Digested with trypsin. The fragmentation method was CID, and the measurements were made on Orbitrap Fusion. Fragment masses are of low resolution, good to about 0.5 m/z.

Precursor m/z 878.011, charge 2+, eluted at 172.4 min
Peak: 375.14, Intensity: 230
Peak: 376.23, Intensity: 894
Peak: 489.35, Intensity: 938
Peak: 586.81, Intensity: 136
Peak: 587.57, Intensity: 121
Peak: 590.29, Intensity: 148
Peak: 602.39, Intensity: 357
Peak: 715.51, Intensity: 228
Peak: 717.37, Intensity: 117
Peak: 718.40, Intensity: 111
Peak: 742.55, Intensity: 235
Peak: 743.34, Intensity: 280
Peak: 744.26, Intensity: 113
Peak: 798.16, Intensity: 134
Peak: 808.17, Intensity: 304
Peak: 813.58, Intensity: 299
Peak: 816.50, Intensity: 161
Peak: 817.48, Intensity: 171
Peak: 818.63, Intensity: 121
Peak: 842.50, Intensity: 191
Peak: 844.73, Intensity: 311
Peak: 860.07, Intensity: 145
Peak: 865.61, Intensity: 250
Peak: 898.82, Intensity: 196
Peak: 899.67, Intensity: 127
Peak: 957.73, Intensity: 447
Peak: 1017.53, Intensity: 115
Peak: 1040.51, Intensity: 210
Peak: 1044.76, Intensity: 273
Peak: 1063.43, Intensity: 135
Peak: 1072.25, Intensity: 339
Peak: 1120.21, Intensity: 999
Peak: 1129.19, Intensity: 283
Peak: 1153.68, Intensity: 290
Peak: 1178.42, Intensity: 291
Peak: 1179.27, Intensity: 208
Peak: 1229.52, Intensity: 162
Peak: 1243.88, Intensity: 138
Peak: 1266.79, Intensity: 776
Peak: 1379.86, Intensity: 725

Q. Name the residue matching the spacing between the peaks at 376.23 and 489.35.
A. A gap of 113.12 fits leucine or isoleucine (L/I), residue mass 113.08.

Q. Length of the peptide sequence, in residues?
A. Residue count: 14.

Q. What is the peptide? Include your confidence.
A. (+42.01)-SGPLDAQSLELILK(+229.16)
ID confidence: firm

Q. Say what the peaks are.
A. y1+ (376.23) | y2+ (489.35) | y8++ (586.81) | y3+ (602.39) | y4+ (715.51) | y13++ (813.58) | y5+ (844.73) | y6+ (957.73) | b10+ (1040.51) | y7+ (1044.76) | b11+ (1153.68) | y9+ (1243.88) | b12+ (1266.79) | b13+ (1379.86)